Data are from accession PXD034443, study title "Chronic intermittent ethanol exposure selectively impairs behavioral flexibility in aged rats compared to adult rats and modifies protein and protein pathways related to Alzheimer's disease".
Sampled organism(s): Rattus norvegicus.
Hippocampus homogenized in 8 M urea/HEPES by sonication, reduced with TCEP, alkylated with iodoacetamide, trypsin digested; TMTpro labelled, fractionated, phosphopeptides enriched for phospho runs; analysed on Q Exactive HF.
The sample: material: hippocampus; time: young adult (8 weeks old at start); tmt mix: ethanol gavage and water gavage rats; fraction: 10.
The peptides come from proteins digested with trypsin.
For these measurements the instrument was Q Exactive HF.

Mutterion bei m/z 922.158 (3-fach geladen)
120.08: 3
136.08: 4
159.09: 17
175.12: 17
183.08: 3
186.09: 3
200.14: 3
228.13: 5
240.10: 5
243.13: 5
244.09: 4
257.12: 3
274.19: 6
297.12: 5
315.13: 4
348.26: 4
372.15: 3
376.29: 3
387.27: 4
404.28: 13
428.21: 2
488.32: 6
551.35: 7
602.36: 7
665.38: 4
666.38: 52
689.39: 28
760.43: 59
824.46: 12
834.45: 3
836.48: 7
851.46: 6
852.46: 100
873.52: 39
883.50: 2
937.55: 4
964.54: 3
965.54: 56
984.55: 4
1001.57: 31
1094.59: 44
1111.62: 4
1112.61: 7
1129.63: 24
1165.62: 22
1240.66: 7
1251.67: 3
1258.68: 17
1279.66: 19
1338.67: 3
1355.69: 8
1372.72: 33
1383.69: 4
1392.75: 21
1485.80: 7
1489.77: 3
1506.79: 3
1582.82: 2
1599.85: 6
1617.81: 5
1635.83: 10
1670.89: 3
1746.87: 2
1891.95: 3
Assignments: 175.12 -> y1 +R, 274.19 -> y2 +V, 387.27 -> y3 +L, 488.32 -> y4 +T, 602.36 -> y5 +N, 689.39 -> y6 +S, 760.43 -> y7 +A, 873.52 -> y8 +I, 1001.57 -> y9 +Q, 1129.63 -> y10 +Q, 1258.68 -> y11 +E, 1372.72 -> y12 +N, 1485.80 -> y13 +L, 1599.85 -> y14 +N, 1670.89 -> y15 +A, 404.28 -> b1 +(tmtpro)-V, 551.35 -> b2 +F, 666.38 -> b3 +D, 852.46 -> b4 +W, 965.54 -> b5 +I, 1094.59 -> b6 +E, 1165.62 -> b7 +A, 1279.66 -> b8 +N, 1392.75 -> b9 +L, 1506.79 -> b10 +N, 1635.83 -> b11 +E, 1891.95 -> b13 +QQ, 984.55 -> y9-NH3, 1111.62 -> y10-H2O, 1112.61 -> y10-NH3, 1240.66 -> y11-H2O, 1355.69 -> y12-NH3, 1582.82 -> y14-NH3, 834.45 -> b4-H2O, 1489.77 -> b10-NH3, 1746.87 -> b12-NH3, 376.29 -> a1, 824.46 -> a4, 937.55 -> a5, 1251.67 -> a8, 186.09 -> int(AN), 200.14 -> int(NL-CO), 228.13 -> int(NL), 243.13 -> int(IE), 244.09 -> int(NE), 257.12 -> int(QQ), 297.12 -> int(EAN-H2O), 315.13 -> int(EAN), 372.15 -> int(NEQ), 428.21 -> int(IEAN), 120.08 -> immonium F, 159.09 -> immonium W
Candidate peptides:
- (tmtpro)-VFDWIEANLNEQQIASNTLVR, confident, 99%
Share of listed intensity explained: 94%
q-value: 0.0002
Neutral mass: 2763.452 Da
Stretches of unproven order: none